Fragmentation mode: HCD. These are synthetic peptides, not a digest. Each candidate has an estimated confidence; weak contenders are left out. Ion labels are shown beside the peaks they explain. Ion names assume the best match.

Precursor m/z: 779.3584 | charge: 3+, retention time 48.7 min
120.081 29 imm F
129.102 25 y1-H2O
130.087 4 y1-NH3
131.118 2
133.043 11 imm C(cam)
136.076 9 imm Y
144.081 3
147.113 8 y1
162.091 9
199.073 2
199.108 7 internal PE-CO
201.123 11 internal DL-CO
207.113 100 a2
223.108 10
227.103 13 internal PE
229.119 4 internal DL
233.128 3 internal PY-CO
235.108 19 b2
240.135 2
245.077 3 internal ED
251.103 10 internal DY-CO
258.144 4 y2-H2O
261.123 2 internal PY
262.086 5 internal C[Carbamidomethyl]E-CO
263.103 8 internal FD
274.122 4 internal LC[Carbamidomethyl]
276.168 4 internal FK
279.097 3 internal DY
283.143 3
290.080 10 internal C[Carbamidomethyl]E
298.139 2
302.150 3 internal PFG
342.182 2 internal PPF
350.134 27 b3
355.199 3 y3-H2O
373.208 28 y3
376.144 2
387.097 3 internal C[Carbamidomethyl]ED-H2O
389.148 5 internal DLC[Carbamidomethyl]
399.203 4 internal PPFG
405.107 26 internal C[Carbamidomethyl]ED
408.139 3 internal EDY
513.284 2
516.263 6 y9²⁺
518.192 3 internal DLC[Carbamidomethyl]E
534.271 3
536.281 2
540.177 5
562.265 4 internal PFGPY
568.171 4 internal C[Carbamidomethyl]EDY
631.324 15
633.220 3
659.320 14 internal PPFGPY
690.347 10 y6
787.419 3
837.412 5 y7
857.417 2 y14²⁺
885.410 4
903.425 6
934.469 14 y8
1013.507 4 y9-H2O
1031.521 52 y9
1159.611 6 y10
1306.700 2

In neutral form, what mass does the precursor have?
Result 2335.053 Da; calc: (m/z − 1.00728) × 3.

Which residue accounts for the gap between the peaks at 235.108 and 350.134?
The match is aspartate (D): gap 115.026, residue mass 115.027.

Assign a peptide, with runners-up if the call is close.
SFDLC[Carbamidomethyl]EDYFKPPFGPYPEK
Estimated confidence: secure, 99%

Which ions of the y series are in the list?
y1, y3, y6, y7, y8, y9, y10 and y14.